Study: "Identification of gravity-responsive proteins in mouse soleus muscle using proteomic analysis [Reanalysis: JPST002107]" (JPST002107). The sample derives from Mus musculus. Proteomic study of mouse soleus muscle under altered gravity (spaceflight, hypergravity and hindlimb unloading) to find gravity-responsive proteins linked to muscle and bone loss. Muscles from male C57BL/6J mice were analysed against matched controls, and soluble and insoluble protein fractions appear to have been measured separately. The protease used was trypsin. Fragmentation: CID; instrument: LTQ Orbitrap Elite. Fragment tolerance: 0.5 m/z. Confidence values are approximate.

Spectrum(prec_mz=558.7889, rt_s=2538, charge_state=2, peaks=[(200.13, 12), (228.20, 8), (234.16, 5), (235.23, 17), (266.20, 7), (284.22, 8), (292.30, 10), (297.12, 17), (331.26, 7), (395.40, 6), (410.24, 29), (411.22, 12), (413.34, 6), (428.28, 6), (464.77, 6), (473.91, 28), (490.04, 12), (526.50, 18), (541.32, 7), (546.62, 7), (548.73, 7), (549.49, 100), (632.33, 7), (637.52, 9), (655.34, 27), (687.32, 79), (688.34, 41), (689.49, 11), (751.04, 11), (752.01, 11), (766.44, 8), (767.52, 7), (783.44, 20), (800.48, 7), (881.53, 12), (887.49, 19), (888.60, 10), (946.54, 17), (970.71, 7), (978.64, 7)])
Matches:
  GLYQELEHK (confident)
Calculated mass: 1115.5611 Da; Intensity explained: 57%; Protein match: Inactive ADP-ribosyltransferase ARH2 (Adprhl1, Q8BGK2); Location: 327-335; Species: Mus musculus; Precursor neutral mass: 1115.563 Da
Ion assignments: {"549.49": "prec-H2O++", "687.32": "b6-NH3+", "688.34": "b6-NH3+ M+1", "473.91": "y7++", "655.34": "y5+", "783.44": "y6+", "526.50": "y4+", "946.54": "y7+", "284.22": "y2+", "766.44": "y6-NH3+", "266.20": "y2-H2O+", "413.34": "y3+", "395.40": "y3-H2O+", "464.77": "y7-H2O++"}